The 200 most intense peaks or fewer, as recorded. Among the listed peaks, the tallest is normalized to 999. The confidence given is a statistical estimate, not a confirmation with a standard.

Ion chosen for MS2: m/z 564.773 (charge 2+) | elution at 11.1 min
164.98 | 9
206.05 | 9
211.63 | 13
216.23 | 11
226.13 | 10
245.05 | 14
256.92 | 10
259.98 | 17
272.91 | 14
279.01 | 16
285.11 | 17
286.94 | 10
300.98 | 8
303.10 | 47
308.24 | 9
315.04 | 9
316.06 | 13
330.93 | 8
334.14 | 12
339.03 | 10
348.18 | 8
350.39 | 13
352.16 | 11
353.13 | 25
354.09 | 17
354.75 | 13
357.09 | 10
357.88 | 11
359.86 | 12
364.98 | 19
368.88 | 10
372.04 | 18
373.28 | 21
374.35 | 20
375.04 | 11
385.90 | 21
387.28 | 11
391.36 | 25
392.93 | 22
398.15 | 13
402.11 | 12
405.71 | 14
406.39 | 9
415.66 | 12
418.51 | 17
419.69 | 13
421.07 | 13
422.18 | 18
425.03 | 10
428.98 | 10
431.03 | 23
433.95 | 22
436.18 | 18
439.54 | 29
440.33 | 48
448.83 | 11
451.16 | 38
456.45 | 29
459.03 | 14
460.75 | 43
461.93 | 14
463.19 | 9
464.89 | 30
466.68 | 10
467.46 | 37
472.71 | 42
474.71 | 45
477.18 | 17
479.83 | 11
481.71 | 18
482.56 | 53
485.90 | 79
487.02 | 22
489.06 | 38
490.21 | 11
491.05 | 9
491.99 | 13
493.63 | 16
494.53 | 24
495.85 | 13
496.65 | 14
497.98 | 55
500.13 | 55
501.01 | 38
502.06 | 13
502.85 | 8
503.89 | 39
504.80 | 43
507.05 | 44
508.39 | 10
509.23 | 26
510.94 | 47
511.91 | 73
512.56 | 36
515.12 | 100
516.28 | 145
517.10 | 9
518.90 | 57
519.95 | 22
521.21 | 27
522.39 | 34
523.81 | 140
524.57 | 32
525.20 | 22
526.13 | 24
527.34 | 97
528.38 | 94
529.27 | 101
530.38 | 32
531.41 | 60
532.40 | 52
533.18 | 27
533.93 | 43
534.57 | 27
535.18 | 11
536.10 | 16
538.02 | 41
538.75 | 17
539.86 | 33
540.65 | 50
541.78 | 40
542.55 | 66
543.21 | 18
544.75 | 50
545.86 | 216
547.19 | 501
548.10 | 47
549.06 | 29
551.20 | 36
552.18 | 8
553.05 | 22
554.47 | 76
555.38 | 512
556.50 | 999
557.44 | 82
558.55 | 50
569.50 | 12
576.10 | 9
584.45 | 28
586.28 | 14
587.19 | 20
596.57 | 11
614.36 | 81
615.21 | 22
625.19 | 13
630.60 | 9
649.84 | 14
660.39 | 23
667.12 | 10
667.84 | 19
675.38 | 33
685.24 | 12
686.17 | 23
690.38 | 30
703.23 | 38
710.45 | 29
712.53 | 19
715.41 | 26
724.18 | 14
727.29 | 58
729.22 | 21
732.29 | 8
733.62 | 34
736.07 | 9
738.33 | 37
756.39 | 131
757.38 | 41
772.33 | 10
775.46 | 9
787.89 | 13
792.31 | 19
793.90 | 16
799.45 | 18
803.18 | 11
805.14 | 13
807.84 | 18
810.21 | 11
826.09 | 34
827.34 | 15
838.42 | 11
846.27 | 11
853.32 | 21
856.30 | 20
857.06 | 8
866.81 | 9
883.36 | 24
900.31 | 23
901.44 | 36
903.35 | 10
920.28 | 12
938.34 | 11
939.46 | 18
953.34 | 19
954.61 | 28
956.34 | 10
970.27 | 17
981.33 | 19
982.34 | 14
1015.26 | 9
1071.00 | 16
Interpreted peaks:
303.10 y2 +QR
440.33 y3 +H
527.34 y4 +S
614.36 y5 +S
727.29 y6 +L
515.12 b5
509.23 y4-H2O
555.38 prec-H2O 2+
615.21 y5 M+1
Rank 1: SANELSSHQR, 0.99
Modifications: none; Elemental formula: C44H73N17O18; Theoretical neutral mass: 1127.5319 Da; Order not fixed by the main ion series: S1-E4, Q9-R10

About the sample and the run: The digest was prepared with trypsin. The peptide ions were fragmented by CID. Fragment m/z values are accurate only to about 0.5.